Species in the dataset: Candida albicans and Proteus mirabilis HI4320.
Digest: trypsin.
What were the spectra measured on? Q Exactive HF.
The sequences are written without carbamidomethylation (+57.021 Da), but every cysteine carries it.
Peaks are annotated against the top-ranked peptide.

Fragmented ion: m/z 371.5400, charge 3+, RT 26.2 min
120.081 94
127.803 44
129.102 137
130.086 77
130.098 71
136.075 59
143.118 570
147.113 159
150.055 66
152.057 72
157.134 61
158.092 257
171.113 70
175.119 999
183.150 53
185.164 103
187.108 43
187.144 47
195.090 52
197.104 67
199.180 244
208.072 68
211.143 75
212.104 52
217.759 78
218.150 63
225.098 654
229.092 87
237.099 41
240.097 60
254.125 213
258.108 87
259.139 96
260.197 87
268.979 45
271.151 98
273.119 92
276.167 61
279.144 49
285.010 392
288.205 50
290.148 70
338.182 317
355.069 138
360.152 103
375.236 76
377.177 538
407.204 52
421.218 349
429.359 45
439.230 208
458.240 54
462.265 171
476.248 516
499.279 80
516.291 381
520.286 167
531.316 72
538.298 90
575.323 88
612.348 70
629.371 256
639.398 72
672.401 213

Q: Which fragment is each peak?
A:
* 158.092 = y1-NH3
* 175.119 = y1
* 187.108 = int. VS
* 197.104 = a2
* 225.098 = b2
* 273.119 = y2-NH3
* 290.148 = y2
* 338.182 = b3
* 360.152 = y3-NH3
* 377.177 = y3
* 421.218 = b4-H2O
* 439.230 = b4
* 458.240 = y4-H2O
* 476.248 = y4
* 520.286 = b5-H2O
* 538.298 = b5

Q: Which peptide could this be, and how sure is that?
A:
1) SHITVVVSDR, 99%

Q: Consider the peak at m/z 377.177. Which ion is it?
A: m/z 377.177 corresponds to y3, i.e. the last 3 residues (SDR), charge 1+.

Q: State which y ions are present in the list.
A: y1, y2, y3 and y4.

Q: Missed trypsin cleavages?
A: No, none.

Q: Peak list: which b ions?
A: b2, b3, b4 and b5.